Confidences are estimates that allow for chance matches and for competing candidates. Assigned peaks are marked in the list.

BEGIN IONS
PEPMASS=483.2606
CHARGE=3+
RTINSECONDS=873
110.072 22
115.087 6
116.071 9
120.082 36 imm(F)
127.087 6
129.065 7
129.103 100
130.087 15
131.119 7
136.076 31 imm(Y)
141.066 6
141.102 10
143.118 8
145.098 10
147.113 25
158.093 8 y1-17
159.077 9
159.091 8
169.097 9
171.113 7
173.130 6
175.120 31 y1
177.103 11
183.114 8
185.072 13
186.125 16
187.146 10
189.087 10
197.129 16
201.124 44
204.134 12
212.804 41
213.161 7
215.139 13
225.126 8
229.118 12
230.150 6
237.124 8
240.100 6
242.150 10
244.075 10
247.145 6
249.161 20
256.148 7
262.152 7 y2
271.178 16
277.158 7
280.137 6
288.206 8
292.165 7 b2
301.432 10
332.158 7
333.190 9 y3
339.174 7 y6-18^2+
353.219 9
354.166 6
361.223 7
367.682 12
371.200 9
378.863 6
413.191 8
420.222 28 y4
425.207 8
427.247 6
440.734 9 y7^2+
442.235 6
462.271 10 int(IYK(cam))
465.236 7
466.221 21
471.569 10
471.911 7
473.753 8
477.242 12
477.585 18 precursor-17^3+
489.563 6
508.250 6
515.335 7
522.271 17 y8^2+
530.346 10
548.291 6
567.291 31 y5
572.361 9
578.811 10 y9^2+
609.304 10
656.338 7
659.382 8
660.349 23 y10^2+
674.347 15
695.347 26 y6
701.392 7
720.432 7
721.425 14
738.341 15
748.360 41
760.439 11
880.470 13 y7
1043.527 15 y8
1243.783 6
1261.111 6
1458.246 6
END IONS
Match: KYIYK(cam)QFSASR (fairly confident, 90%)
Theoretical neutral mass: 1446.7619 Da
Backbone bonds with an ion: 10 of 10
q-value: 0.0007
Protein match: Sucrase-isomaltase, intestinal (si, A0AC58HWA7)
Residues whose order the peaks leave open: none

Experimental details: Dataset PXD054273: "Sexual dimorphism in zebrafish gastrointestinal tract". The sample comes from Danio rerio. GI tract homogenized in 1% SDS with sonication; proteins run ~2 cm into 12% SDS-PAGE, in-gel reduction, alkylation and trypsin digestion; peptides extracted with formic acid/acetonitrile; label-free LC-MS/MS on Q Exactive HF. Experimental condition: material: gastrointestinal tract. The protease used was trypsin. Spectra were recorded on Q Exactive HF using HCD fragmentation.